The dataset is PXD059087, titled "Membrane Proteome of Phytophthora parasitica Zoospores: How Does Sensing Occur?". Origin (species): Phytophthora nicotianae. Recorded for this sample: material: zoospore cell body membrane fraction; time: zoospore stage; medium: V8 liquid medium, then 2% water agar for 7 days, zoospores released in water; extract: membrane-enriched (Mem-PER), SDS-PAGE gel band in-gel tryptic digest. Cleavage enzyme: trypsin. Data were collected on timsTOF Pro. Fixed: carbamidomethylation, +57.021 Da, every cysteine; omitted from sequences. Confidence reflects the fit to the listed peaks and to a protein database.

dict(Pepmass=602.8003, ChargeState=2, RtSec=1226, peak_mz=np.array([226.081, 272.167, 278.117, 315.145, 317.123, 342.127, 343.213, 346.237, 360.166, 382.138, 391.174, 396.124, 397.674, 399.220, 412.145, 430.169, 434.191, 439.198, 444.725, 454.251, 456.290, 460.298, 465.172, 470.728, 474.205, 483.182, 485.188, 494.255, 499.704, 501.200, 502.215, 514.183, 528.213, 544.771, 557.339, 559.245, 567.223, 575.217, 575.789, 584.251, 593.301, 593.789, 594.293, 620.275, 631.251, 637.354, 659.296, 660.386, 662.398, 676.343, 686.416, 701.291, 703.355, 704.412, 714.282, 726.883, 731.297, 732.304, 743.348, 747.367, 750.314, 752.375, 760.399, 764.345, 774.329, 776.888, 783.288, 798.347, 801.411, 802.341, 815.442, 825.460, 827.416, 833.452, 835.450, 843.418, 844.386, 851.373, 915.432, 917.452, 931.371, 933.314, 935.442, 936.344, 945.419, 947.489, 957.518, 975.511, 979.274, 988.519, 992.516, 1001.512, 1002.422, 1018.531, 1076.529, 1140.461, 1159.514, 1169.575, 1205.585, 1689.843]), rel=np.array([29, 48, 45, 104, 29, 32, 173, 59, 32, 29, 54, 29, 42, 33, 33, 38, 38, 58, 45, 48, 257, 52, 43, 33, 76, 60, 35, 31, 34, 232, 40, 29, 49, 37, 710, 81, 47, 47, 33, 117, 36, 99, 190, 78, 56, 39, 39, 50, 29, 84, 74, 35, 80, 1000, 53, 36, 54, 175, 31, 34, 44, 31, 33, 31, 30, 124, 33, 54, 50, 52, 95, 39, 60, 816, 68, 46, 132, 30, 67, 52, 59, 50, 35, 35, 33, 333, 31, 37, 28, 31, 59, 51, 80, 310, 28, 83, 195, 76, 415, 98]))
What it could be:
- GEANEFTIAPR (prob. 99%)
Modifications: none
Elemental formula: C52H81N15O18
Error: -2.0 ppm
Matched intensity: 50%
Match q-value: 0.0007
Annotated peaks:
272.167: y_2 +PR
343.213: y_3 +A
456.290: y_4 +I
557.339: y_5 +T
704.412: y_6 +F
833.452: y_7 +E
947.489: y_8 +N
1018.531: y_9 +A
501.200: b_5
815.442: y_7-H2O
1001.512: y_9-NH3
483.182: b_5-H2O
731.297: b_7-H2O
844.386: b_8-H2O
915.432: b_9-H2O
593.789: precursor-H2O²⁺
594.293: precursor-NH3²⁺